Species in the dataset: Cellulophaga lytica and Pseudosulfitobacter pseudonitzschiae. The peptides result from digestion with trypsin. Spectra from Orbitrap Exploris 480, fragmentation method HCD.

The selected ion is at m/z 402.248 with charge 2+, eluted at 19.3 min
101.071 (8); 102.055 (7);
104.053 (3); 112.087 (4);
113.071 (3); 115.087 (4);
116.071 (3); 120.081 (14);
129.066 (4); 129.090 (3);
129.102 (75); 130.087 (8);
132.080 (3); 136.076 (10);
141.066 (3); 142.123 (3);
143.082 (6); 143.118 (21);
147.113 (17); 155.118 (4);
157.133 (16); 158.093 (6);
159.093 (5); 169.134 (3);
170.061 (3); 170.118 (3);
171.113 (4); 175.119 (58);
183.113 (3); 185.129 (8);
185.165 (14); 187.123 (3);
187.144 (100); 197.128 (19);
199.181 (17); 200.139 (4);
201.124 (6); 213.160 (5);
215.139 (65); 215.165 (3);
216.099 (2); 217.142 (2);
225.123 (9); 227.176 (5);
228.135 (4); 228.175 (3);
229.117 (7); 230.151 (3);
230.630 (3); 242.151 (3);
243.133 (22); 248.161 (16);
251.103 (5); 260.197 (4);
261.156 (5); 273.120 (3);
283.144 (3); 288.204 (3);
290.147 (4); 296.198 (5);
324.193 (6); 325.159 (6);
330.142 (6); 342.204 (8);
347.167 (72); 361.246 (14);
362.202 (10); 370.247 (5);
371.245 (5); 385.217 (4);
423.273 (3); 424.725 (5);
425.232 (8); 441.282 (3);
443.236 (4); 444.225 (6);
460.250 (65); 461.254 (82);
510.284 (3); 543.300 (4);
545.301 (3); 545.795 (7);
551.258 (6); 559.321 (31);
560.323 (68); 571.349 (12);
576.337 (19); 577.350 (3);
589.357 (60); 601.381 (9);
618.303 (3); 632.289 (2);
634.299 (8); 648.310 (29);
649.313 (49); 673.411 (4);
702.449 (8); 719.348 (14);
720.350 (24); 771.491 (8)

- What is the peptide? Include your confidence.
  TIEVLTK 0.90

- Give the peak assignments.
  {"102.055": "immonium E", "129.102": "y1-H2O", "130.087": "y1-NH3", "147.113": "y1", "187.144": "a2", "197.128": "b2-H2O", "215.139": "b2", "230.151": "y2-H2O", "248.161": "y2", "361.246": "y3", "571.349": "y5-H2O", "589.357": "y5", "702.449": "y6"}
Probably mixed in: ELVIGDR [z=2] - y1 175.119, b2 243.133, y2 290.147, b3 342.204, y3 347.167, y4 460.250, y5 559.321